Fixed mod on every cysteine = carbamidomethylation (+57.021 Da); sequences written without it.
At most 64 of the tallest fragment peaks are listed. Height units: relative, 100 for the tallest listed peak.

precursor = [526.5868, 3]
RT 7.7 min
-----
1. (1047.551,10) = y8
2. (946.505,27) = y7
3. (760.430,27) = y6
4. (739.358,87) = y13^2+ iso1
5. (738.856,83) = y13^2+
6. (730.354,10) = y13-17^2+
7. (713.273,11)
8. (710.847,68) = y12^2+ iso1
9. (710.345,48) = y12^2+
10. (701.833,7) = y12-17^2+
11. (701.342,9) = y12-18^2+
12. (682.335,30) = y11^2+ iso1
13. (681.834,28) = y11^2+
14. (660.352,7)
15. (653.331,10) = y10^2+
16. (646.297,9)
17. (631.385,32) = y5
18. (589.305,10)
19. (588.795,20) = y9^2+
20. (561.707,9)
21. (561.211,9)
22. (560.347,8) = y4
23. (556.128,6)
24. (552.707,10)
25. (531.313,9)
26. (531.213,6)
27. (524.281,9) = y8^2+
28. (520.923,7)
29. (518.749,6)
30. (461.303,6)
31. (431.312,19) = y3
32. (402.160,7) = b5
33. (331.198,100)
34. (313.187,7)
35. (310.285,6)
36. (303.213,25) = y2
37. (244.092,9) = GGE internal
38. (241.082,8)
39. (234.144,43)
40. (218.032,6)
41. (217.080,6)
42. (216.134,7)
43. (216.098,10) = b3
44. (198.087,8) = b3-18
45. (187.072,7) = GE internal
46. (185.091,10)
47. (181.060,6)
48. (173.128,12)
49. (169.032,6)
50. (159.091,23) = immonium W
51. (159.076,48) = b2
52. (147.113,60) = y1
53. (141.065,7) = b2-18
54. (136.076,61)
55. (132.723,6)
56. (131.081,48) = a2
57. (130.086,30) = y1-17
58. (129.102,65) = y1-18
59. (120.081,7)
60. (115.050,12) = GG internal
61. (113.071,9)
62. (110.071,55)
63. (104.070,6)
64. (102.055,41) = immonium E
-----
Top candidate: TGGGEETWEAEKRK
Estimated confidence: probable, 90%
Not ruled out: n/a
Molecular formula: C66H104N20O25
Monoisotopic mass: 1576.7481 Da
Mass error: -6.1 ppm
Cleavages seen: 13 of 13
Source protein: Paralemmin-3 (PALM3, A6NDB9)
Residues: 384-397
Taxon: Homo sapiens
Neutral mass: 1576.739 Da
Order taken from the database: none

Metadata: The sample analysed here came from Homo sapiens. The sample: method: Q Exactive, LC-MS/MS. Digestion protease: trypsin. Precursor fragmentation: HCD.